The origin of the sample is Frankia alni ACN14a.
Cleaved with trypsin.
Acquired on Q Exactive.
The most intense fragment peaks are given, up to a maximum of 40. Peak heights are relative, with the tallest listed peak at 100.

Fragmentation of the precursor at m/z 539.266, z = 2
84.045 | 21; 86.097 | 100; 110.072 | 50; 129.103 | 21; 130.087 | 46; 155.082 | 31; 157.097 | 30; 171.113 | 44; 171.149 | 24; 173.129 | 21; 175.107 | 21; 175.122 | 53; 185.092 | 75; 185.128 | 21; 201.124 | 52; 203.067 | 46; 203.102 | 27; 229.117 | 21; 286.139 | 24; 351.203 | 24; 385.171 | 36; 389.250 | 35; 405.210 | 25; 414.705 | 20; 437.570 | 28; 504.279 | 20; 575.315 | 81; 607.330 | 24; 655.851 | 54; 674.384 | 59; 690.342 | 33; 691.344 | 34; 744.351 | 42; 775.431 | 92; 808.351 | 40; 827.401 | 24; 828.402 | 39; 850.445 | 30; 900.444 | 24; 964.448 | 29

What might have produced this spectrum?
#1 LGVDEELM[Oxidation]R (confidence 0.99)

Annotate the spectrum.
84.045 is imm(E-H2O), 86.097 is imm(L/I), 171.113 is b2+, 175.122 is y1+, 744.351 is y6-CH4SO+, 808.351 is y6+, 900.444 is y8-CH4SO+, 964.448 is y8+
Probably mixed in: SDVTVADTLR (2+, m/z 538.78): 203.067 is b2+, 389.250 is y3+, 504.279 is y4+, 575.315 is y5+, 674.384 is y6+, 775.431 is y7+